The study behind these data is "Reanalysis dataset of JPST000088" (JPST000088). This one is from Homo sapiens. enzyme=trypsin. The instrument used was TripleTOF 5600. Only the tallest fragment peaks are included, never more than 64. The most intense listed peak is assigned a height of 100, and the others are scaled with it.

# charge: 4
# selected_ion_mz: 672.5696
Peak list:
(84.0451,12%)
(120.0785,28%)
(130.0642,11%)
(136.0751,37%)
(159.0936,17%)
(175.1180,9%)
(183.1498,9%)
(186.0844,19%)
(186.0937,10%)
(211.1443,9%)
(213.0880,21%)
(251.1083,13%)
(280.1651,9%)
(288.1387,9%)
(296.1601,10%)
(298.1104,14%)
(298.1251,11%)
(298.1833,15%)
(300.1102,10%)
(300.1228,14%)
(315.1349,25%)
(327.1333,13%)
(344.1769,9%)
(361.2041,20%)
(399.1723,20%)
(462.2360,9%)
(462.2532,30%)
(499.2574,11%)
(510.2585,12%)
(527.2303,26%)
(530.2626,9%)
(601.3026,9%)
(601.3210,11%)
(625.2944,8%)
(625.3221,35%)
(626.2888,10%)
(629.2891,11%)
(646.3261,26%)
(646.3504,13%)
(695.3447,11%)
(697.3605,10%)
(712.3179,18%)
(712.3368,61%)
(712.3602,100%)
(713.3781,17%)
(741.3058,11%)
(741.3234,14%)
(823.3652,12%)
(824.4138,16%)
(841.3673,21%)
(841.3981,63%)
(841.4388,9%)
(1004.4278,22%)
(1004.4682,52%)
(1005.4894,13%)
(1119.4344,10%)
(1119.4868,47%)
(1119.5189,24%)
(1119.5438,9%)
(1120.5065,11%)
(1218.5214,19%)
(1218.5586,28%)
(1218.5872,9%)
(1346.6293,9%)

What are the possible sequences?
GQELAFPLSPDWQVDYESYTWR (prob. 0.99)

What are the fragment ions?
84.0451: imm(E-H2O); 120.0785: imm(F); 136.0751: imm(Y); 159.0936: imm(W); 175.1180: y(1); 186.0844: b(2); 298.1104: b(3)-NH3; 300.1228: internal-SPD; 315.1349: b(3); 344.1769: y(2)-NH3; 361.2041: y(2); 399.1723: internal-PDW; 462.2532: y(3); 499.2574: b(5); 510.2585: internal-PLSPD; 527.2303: internal-PDWQ; 625.3221: y(4); 629.2891: b(6)-NH3; 646.3261: b(6); 712.3368: y(5); 823.3652: y(6)-H2O; 841.3981: y(6); 1004.4682: y(7); 1119.4868: y(8); 1218.5586: y(9); 1346.6293: y(10)

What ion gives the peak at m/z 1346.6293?
Ion y(10) is the peak at m/z 1346.6293: the last 10 residues (QVDYESYTWR), charge 1+.

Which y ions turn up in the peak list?
y1, y2, y3, y4, y5, y6, y7, y8, y9 and y10.